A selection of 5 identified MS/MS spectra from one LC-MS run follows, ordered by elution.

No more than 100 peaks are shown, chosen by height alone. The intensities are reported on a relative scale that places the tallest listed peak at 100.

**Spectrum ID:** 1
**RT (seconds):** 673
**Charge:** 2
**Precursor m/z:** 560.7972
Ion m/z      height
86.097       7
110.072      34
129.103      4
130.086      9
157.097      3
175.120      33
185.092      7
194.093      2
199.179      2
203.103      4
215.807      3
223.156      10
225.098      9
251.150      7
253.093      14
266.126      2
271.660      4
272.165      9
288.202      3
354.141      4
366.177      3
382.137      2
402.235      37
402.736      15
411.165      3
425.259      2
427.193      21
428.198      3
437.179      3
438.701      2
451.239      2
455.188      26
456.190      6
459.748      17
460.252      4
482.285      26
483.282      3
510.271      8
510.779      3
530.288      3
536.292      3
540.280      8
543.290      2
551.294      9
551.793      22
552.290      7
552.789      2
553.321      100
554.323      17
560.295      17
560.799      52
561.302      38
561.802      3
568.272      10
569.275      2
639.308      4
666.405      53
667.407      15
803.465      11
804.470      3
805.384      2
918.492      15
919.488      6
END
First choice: TTDHIAGHLR
Probability correct: 0.99
Identified fragments:
  86.097 imm(L/I)
  110.072 imm(H)
  175.120 y1
  185.092 b2-H2O
  203.103 b2
  223.156 internal HI-CO
  225.098 internal DH-CO
  251.150 internal HI
  253.093 internal DH
  266.126 internal AGH
  288.202 y2
  354.141 internal TDH
  366.177 internal DHI
  402.235 y7++
  402.736 y7++ iso1
  425.259 y3
  427.193 a4
  428.198 a4 iso1
  437.179 b4-H2O
  451.239 y8-NH3++
  455.188 b4
  456.190 b4 iso1
  459.748 y8++
  460.252 y8++ iso1
  482.285 y4
  510.271 y9++
  536.292 y5-NH3
  540.280 a5
  551.793 precursor-H2O++
  552.290 precursor-H2O++ iso1
  552.789 precursor-H2O++ iso2
  553.321 y5
  554.323 y5 iso1
  560.799 precursor++
  561.302 precursor++ iso1
  561.802 precursor++ iso2
  568.272 b5
  569.275 b5 iso1
  639.308 b6
  666.405 y6
  667.407 y6 iso1
  803.465 y7
  804.470 y7 iso1
  918.492 y8
  919.488 y8 iso1

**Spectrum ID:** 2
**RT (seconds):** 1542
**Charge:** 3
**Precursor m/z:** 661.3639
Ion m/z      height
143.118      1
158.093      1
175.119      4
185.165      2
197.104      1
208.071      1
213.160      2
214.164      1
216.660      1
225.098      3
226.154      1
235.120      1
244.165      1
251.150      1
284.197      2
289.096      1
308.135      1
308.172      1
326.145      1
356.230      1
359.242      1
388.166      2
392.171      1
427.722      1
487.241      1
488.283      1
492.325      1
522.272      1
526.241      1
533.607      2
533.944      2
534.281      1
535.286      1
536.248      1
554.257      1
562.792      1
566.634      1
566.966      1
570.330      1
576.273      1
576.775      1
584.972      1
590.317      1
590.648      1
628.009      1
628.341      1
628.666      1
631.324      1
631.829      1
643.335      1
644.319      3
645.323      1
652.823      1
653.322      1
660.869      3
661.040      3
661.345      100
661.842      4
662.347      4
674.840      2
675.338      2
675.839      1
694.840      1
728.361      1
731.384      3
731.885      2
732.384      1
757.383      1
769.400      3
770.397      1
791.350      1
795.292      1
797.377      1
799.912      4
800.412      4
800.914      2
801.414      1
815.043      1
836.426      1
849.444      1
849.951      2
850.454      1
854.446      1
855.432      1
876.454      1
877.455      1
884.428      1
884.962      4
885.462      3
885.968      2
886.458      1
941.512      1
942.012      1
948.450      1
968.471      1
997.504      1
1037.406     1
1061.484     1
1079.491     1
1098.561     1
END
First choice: VLAVHLSHRNPPGDELAR via the M+1 peak
Probability correct: 0.99
Identified fragments:
  158.093 y1-NH3
  175.119 y1
  185.165 a2
  197.104 internal SH-CO
  213.160 b2
  214.164 b2 iso1
  225.098 internal SH
  251.150 internal HL
  284.197 b3
  308.172 internal AVH
  359.242 y3
  427.722 y8++
  488.283 y4
  562.792 y10++
  566.634 y15+++
  566.966 y15+++ iso1
  628.009 y17+++
  628.341 y17+++ iso1
  631.324 y11++
  631.829 y11++ iso1
  674.840 y12++
  675.338 y12++ iso1
  675.839 y12++ iso2
  731.384 y13++
  731.885 y13++ iso1
  732.384 y13++ iso2
  757.383 y7
  799.912 y14++
  800.412 y14++ iso1
  800.914 y14++ iso2
  801.414 y14++ iso3
  836.426 y8-H2O
  849.444 y15++
  849.951 y15++ iso1
  850.454 y15++ iso2
  876.454 y16-NH3++
  884.962 y16++
  885.462 y16++ iso1
  885.968 y16++ iso2
  941.512 y17++
  942.012 y17++ iso1
  968.471 y9

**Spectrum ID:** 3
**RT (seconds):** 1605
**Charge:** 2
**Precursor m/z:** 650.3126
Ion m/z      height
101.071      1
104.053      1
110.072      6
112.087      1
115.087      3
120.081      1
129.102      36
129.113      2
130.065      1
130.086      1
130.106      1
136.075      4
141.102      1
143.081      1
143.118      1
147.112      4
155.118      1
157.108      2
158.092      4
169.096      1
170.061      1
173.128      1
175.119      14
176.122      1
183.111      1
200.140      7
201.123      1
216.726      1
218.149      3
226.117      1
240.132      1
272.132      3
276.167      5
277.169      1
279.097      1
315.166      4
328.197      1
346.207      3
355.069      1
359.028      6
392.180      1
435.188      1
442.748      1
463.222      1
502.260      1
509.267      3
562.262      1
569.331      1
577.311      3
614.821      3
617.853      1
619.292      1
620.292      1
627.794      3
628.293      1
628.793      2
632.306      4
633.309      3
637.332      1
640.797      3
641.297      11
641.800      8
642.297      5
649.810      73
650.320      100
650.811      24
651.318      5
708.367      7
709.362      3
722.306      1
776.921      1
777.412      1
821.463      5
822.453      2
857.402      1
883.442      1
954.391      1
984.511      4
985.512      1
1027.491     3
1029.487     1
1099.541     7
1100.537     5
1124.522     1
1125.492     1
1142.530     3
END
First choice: RDGYTETMLGR via the M+1 peak
Probability correct: 0.98
Identified fragments:
  104.053 imm(M)
  112.087 imm(R-NH3)
  129.113 a1
  136.075 imm(Y)
  157.108 y1-H2O
  158.092 y1-NH3
  175.119 y1
  176.122 y1 iso1
  272.132 b2
  328.197 y3-NH3
  577.311 y5
  640.797 precursor-H2O++
  641.297 precursor-NH3++
  641.800 precursor-NH3++ iso1
  642.297 precursor-NH3++ iso2
  649.810 precursor++
  722.306 b6
  954.391 b8
  1027.491 y9
  1124.522 b10
  1125.492 y10-NH3
  1142.530 y10

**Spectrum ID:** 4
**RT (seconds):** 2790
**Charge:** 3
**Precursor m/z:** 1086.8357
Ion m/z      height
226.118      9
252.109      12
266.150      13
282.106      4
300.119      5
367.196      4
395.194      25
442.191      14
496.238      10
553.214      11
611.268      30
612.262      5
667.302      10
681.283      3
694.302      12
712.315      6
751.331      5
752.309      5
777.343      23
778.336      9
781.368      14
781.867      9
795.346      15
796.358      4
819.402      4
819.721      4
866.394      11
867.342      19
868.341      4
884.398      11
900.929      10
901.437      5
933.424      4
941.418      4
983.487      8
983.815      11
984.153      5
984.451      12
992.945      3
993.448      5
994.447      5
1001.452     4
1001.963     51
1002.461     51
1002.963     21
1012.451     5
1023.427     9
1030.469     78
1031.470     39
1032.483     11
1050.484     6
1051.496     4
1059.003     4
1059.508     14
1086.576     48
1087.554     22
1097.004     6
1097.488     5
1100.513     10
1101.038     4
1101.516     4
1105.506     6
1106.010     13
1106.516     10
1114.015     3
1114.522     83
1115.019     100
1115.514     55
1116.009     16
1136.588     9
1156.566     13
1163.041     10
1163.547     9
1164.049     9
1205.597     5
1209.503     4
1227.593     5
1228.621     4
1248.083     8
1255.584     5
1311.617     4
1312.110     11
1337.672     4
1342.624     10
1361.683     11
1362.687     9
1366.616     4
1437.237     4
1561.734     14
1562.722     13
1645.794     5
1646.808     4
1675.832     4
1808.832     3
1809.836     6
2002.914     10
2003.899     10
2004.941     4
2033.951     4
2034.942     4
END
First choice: GHGWDQADGVWRPVPAASDPQPPAETDTTAGA via the M+1 peak
Probability correct: 0.99
Identified fragments:
  226.118 internal PQ
  252.109 b3
  266.150 internal PPA
  282.106 internal SDP-H2O
  300.119 internal SDP
  395.194 internal PPAE
  442.191 internal PAASD
  496.238 internal PPAET
  553.214 b5
  611.268 internal PPAETD
  681.283 b6
  752.309 b7
  781.368 b14++
  781.867 b14++ iso1
  867.342 b8
  868.341 b8 iso1
  900.929 b17++
  901.437 b17++ iso1
  933.424 y10
  992.945 b19-H2O++
  993.448 b19-NH3++
  1001.963 b19++
  1002.461 b19++ iso1
  1002.963 b19++ iso2
  1012.451 y11-H2O
  1023.427 b10
  1030.469 y11
  1031.470 y11 iso1
  1050.484 b20++
  1105.506 b21-H2O++
  1106.010 b21-NH3++
  1106.516 b21-NH3++ iso1
  1114.522 b21++
  1115.019 b21++ iso1
  1115.514 b21++ iso2
  1116.009 b21++ iso3
  1163.041 b22++
  1163.547 b22++ iso1
  1164.049 b22++ iso2
  1209.503 b11
  1255.584 y13
  1311.617 b25++
  1312.110 b25++ iso1
  1561.734 b14
  2002.914 b19

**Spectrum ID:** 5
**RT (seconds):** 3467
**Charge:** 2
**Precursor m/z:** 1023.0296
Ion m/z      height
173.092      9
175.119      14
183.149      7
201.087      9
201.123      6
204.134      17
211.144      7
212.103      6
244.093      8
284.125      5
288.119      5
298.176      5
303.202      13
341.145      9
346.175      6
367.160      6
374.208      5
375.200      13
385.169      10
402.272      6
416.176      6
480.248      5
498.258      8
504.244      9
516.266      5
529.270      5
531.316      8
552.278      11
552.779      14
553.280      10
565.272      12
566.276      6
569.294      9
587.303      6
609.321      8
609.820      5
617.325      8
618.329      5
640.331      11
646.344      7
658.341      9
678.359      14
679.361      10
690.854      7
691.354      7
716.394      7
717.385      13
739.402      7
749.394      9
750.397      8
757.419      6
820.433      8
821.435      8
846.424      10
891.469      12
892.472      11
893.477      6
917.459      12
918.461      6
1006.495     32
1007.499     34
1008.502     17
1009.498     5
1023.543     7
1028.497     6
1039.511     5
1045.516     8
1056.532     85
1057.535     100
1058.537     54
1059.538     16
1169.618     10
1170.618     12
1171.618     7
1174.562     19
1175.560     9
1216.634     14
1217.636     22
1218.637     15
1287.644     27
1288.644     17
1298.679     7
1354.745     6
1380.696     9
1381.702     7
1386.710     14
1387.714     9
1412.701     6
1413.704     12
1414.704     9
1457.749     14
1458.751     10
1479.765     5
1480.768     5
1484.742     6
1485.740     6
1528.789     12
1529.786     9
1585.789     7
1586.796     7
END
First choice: AETTLAAVLEQAEADEVVGK via the M+1 peak
Probability correct: 0.99
Identified fragments:
  173.092 a2
  201.087 b2
  204.134 y2
  284.125 b3-H2O
  303.202 y3
  385.169 b4-H2O
  402.272 y4
  498.258 b5-H2O
  516.266 b5
  531.316 y5
  569.294 b6-H2O
  587.303 b6
  640.331 b7-H2O
  646.344 y6
  658.341 b7
  717.385 y7
  739.402 b8-H2O
  846.424 y8
  917.459 y9
  918.461 y9 iso1
  1028.497 y10-NH3
  1045.516 y10
  1174.562 y11
  1175.560 y11 iso1
  1287.644 y12
  1288.644 y12 iso1
  1380.696 b14-H2O
  1381.702 b14-H2O iso1
  1386.710 y13
  1387.714 y13 iso1
  1457.749 y14
  1458.751 y14 iso1
  1528.789 y15
  1529.786 y15 iso1

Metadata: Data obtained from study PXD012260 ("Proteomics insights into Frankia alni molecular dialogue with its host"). Species sampled: Frankia alni ACN14a. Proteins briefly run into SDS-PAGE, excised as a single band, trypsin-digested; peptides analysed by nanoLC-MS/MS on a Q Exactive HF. Protein cleavage by trypsin.